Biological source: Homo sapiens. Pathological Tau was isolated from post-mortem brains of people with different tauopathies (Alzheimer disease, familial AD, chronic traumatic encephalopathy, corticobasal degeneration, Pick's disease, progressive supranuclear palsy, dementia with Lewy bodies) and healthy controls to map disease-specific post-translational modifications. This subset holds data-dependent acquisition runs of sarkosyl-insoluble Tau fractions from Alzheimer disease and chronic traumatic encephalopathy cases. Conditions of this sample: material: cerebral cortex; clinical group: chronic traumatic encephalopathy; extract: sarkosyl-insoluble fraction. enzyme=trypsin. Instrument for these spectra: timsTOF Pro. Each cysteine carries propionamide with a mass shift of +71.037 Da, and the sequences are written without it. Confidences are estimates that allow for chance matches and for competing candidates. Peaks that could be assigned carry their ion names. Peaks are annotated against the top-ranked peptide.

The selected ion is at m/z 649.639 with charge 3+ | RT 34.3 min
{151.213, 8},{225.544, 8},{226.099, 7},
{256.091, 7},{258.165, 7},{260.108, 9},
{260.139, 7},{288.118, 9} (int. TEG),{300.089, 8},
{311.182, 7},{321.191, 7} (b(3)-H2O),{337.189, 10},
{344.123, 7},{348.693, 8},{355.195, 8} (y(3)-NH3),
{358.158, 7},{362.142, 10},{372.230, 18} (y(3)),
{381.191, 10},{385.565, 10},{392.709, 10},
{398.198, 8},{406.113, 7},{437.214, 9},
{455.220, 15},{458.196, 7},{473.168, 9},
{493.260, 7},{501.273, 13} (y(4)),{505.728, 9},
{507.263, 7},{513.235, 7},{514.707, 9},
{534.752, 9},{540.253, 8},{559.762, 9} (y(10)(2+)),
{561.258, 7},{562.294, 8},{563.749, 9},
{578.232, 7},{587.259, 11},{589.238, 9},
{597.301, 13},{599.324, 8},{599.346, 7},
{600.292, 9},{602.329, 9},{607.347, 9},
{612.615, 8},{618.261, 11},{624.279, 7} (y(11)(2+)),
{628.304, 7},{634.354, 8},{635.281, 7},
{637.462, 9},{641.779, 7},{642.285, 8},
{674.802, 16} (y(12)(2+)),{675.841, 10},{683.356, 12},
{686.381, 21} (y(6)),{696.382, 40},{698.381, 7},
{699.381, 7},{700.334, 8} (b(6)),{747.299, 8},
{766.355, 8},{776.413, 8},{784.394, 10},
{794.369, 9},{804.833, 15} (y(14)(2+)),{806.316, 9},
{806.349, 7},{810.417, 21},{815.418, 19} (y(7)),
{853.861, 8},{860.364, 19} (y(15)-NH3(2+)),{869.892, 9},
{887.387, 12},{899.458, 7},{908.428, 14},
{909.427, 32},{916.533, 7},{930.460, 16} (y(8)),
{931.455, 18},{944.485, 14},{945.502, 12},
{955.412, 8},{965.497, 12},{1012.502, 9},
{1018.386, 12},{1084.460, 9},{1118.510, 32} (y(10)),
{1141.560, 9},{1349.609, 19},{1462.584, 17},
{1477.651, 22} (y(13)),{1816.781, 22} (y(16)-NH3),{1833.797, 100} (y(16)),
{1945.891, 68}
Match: LPQMETEGMDEGKEPQK (prob. 0.99)
PTMs: none; Monoisotopic mass: 1945.8761 Da; Bonds covered: 11 of 16; Protein match: E3 ubiquitin-protein ligase UBR4 (UBR4, Q5T4S7); Residues: 2596-2612; Species: Homo sapiens; Neutral mass: 1945.895 Da; Order taken from the database: P2-Q3, G8-M9, G12-K13, P15-K17